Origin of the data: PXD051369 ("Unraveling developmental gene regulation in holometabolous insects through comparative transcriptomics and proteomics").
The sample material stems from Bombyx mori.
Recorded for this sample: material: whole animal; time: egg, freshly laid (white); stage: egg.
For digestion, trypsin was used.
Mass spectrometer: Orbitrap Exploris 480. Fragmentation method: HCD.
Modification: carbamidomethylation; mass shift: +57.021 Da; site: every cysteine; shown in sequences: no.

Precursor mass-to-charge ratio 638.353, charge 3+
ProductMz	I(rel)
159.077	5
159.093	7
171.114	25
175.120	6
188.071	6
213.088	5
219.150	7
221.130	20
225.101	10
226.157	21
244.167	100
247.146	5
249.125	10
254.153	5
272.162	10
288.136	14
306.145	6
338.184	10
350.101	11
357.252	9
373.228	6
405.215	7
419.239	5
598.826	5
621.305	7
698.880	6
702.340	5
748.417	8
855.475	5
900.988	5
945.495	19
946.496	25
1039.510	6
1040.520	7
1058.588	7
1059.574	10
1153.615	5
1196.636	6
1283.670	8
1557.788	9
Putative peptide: IGTFVISHIGSEDSLLPK
Reliability: 90%
Elemental formula: C87H141N21O27
Matched intensity: 66%
Cleavages seen: 6 of 17
Peptide ends: one end was not made by the enzyme
Order taken from the database: I1-G2, F4-H8, G10-L15, P17-K18
Assigned peaks: internal GT (159.077), b2 (171.114), internal FV-CO (219.150), internal TF-CO (221.130), internal SH (225.101), y2-H2O (226.157), y2 (244.167), internal FV (247.146), internal TF (249.125), b3-H2O (254.153), b3 (272.162), internal GTF-H2O (288.136), internal GTF (306.145), internal ISH (338.184), y3 (357.252), internal GTFV (405.215), b8-H2O^2+ (419.239), b8 (855.475), y9 (945.495), y10 (1058.588)